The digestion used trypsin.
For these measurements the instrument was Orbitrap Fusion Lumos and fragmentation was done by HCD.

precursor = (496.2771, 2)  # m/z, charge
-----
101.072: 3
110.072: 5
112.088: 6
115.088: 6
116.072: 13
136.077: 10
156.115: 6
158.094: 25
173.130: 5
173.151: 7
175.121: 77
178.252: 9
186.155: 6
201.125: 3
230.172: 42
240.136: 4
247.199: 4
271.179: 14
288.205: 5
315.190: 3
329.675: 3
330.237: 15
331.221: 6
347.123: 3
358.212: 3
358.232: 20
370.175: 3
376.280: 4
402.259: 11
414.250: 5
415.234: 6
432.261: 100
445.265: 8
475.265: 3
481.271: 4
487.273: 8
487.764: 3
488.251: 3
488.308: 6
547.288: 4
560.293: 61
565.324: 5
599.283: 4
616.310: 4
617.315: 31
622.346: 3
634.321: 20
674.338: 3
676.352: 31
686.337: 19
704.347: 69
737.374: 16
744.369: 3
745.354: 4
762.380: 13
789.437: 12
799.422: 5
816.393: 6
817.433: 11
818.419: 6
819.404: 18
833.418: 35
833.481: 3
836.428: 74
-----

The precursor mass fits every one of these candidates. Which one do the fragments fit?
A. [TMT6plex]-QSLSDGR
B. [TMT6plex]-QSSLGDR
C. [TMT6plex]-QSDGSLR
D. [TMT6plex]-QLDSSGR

Answer: C, [TMT6plex]-QSDGSLR. Looking at matched b and y ions, we get 6 for A, 6 for B, 11 for C and 4 for D.

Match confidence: 99%
Annotated peaks: y4 at 432.261; y1 at 175.121; b5 at 704.347; b3 at 560.293; cleaved tag at 230.172; b4 at 617.315; a5 at 676.352; y1-17 at 158.094; b1 at 358.232; y6 at 634.321; b5-18 at 686.337; a1 at 330.237; y2-17 at 271.179; a6 at 789.437; b6 at 817.433; b2 at 445.265; precursor-18^2 at 487.273; imm(R-17) at 112.088; y4-17 at 415.234; y2 at 288.205; int SL-28 at 173.130; y4-18 at 414.250; b6-18 at 799.422; y5 at 547.288; y6-18 at 616.310; imm(Q) at 101.072; y3-17 at 358.212; precursor-17^2 at 487.764; int SL at 201.125; int SDGS at 347.123